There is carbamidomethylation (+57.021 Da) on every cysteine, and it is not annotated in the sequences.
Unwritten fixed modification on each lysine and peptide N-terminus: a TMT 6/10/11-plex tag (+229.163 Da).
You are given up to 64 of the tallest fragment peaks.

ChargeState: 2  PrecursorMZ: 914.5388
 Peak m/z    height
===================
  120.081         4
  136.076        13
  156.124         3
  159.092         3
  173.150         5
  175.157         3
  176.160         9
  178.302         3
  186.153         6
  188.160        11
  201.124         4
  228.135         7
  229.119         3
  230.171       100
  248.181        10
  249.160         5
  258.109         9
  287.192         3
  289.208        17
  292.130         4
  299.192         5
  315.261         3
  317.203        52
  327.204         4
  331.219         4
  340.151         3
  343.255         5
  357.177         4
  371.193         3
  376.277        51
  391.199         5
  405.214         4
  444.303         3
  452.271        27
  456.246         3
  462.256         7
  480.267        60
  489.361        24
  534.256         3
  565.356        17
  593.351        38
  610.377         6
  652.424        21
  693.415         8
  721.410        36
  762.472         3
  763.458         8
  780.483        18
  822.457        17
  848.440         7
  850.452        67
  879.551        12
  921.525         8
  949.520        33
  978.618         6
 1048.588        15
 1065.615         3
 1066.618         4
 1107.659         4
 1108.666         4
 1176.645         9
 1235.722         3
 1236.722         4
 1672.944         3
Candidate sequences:
1. SYIQEVVQYIK (very strong, 99%)
Calculated monoisotopic mass: 1827.0548 Da
Error: +4.5 ppm
Share of listed intensity explained: 87%
Backbone bonds with an ion: 10 of 10
Observed mass: 1827.063 Da
Order not fixed by the main ion series: none
Peak labels: 230.171 is cleaved tag; 850.452 is b5; 480.267 is b2; 317.203 is b1; 376.277 is y1; 593.351 is b3; 721.410 is b4; 949.520 is b6; 452.271 is a2; 489.361 is y2; 652.424 is y3; 780.483 is y4; 822.457 is a5; 565.356 is a3; 289.208 is a1; 1048.588 is b7; 136.076 is immonium Y; 879.551 is y5; 1176.645 is b8; 258.109 is QE internal; 921.525 is a6; 763.458 is y4-17; 693.415 is a4; 228.135 is VQ internal; 462.256 is b2-18; 978.618 is y6; 391.199 is VQY internal; 405.214 is YIQ internal; 1236.722 is y8 isotope; 327.204 is VVQ internal; 357.177 is QEV internal; 1108.666 is y7 isotope; 1107.659 is y7; 201.124 is EV-28 internal; 292.130 is QY internal; 456.246 is QEVV internal; 229.119 is EV internal; 1235.722 is y8; 371.193 is IQE internal; 534.256 is YIQE internal; 762.472 is y4-18

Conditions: Organism(s): Mus musculus. Conditions of this sample: material: spinal cord, Triton X-100 insoluble fraction; extract: 0.5% Triton X-100 insoluble fraction. The protease used was trypsin. Instrument used: Orbitrap Fusion Lumos.